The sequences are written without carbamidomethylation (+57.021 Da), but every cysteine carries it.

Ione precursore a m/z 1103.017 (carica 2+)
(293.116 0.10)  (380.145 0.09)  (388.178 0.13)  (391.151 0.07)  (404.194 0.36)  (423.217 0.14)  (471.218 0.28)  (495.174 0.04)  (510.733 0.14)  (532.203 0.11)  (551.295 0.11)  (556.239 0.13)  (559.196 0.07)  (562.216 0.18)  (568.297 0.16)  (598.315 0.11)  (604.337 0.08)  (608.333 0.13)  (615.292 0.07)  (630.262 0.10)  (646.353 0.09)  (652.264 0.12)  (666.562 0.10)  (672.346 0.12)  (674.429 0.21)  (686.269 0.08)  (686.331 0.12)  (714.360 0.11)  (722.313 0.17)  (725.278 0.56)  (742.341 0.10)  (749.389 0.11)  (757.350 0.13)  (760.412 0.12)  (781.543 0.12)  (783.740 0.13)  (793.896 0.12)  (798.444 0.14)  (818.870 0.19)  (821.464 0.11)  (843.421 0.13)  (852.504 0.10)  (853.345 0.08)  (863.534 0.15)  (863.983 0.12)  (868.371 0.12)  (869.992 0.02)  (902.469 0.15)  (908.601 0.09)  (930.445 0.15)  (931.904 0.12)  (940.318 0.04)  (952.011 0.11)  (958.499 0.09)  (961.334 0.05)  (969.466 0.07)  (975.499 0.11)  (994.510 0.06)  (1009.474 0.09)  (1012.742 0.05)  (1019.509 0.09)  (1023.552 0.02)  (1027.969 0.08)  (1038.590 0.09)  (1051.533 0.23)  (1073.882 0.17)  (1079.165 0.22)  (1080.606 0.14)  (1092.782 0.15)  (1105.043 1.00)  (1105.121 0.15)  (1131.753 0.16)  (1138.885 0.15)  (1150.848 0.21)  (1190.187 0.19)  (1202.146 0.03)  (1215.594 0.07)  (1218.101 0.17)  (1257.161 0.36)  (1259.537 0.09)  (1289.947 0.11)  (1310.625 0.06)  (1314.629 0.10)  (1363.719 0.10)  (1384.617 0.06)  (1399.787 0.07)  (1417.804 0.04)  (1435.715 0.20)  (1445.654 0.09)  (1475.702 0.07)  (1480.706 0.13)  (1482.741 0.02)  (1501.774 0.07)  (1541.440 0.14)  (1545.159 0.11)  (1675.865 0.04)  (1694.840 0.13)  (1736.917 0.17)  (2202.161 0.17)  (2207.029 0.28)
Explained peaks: y(5) = 722.313, y(8) = 1019.509, y(11) = 1310.625, b(2) = 293.116, b(3) = 380.145, b(4) = 495.174, b(6) = 725.278
Potential peptides:
* YESDMVIGGYAALINLCCR (confidence 90%)
Formula: C94H149N25O30S3; Intensity explained: 8%

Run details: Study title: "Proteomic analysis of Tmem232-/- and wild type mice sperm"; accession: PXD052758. Source species: Mus musculus. The sample: material: sperm from caudal epididymis; time: 8 weeks old; multiplexed genotypes: Tmem232 knockout and wild type. The digest was prepared with trypsin. MS/MS acquired on timsTOF Pro. Note that fragments of known charge are reported as if singly charged.